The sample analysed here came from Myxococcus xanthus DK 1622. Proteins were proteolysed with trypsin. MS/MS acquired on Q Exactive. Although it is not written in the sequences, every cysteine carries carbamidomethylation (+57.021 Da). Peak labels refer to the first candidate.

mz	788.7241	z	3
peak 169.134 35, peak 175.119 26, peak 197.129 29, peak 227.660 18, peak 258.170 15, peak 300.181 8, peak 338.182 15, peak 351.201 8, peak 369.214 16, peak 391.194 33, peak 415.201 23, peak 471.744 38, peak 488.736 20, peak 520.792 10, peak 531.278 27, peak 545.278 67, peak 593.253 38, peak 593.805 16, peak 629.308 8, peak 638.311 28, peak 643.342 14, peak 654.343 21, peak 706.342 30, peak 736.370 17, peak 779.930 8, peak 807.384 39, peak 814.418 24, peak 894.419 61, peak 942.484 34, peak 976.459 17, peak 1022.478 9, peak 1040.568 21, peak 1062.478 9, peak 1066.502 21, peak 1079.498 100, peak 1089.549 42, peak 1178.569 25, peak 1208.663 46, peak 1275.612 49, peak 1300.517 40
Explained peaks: 175.119 = y1 +R, 391.194 = y3 +SE, 593.253 = y5 +SD, 706.342 = y6 +L, 807.384 = y7 +T, 894.419 = y8 +S, 1022.478 = y9 +Q, 1079.498 = y10 +G, 1178.569 = y11 +V, 1275.612 = y12 +P, 638.311 = y12^2, 814.418 = b7, 942.484 = b8 +Q, 471.744 = b8^2, 1089.549 = b9 +F, 545.278 = b9^2, 593.805 = b10^2 +P, 643.342 = b11^2 +V, 1062.478 = y10-17, 629.308 = y12-18^2, 169.134 = internal-PV-28, 197.129 = internal-PV
Sequence: LPTEHHVQFPVGQSTLSDSER
Confidence: 0.99
Monoisotopic mass: 2363.1506 Da
Matched intensity: 68%
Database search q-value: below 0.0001
Species: Myxococcus xanthus
Residues whose order the peaks leave open: L1-V7, S17-D18, S19-E20